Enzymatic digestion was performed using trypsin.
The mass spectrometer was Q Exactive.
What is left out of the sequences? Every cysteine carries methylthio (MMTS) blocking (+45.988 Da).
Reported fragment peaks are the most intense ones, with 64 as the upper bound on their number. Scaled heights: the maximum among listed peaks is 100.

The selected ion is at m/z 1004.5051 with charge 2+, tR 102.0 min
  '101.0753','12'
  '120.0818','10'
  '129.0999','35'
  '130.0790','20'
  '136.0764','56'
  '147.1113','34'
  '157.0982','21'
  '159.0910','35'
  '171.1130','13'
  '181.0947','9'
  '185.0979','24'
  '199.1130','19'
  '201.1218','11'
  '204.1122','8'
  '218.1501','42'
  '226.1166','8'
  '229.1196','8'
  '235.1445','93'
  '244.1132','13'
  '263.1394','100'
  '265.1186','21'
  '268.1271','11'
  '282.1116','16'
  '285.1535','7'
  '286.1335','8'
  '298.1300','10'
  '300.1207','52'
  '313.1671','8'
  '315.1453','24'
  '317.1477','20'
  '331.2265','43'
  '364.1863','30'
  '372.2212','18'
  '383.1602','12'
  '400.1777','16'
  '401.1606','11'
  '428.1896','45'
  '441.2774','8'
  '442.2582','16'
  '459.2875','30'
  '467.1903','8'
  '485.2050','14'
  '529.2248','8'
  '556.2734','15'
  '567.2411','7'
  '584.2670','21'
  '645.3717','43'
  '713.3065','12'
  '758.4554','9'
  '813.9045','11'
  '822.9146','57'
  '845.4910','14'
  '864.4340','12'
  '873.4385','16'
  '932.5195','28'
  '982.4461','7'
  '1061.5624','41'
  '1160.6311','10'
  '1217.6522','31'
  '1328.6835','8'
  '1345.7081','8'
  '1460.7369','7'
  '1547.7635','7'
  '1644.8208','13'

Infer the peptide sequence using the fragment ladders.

The precursor has m/z 1004.5051 and charge 2+, which gives a neutral mass of 2006.996 Da.

y series, C-terminal end first, starting from the mass of water plus a proton (19.018):
y1 147.1113: +128.0935 = K
y2 218.1501: +71.0388 = A
y4 459.2875: +241.1374 = a gap that could be L/I + Q
y5 645.3717: +186.0842 = W
y6 758.4554: +113.0837 = L/I
y7 845.4910: +87.0356 = S
y8 932.5195: +87.0285 = S
y9 1061.5624: +129.0429 = E
y10 1160.6311: +99.0687 = V
y11 1217.6522: +57.0211 = G
y12 1345.7081: +128.0559 = Q
y13 1460.7369: +115.0288 = D
y14 1547.7635: +87.0266 = S
y15 1644.8208: +97.0573 = P
Difference between MH+ and the last y ion: 363.18 = a stretch that the mass alone does not identify

b ladder (N-terminus first), start = proton (1.007):
b2 263.1394: +262.1321 = a gap that could be V + Y
b3 364.1863: +101.0469 = T

What the steps support is <gap 262.1321>TPSDQGVESSLW<gap 241.1374>AK; they leave the rest open. Leu and Ile weigh the same, so both are written L.

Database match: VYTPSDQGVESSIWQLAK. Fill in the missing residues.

Gap 262.1321 -> VY (262.132)
Gap 241.1374 -> QL (241.143)
Total: 2006.995 Da calculated, 2006.996 Da from the precursor.

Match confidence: almost certain
Fragment annotation: imm(Y) at 136.0764 | y1 at 147.1113 | GV internal at 157.0982 | imm(W) at 159.0910 | y2-NH3 at 201.1218 | y2 at 218.1501 | VE internal at 229.1196 | a2 at 235.1445 | b2 at 263.1394 | YT internal at 265.1186 | QGV internal at 285.1535 | PSD internal at 300.1207 | WQ internal at 315.1453 | b3 at 364.1863 | y4 at 459.2875 | PSDQGV internal at 584.2670 | y5 at 645.3717 | y6 at 758.4554 | y15-H2O²⁺ at 813.9045 | y15²⁺ at 822.9146 | y7 at 845.4910 | y16-H2O²⁺ at 864.4340 | y16²⁺ at 873.4385 | y8 at 932.5195 | y9 at 1061.5624 | y10 at 1160.6311 | y11 at 1217.6522 | y12-NH3 at 1328.6835 | y12 at 1345.7081 | y13 at 1460.7369 | y14 at 1547.7635 | y15 at 1644.8208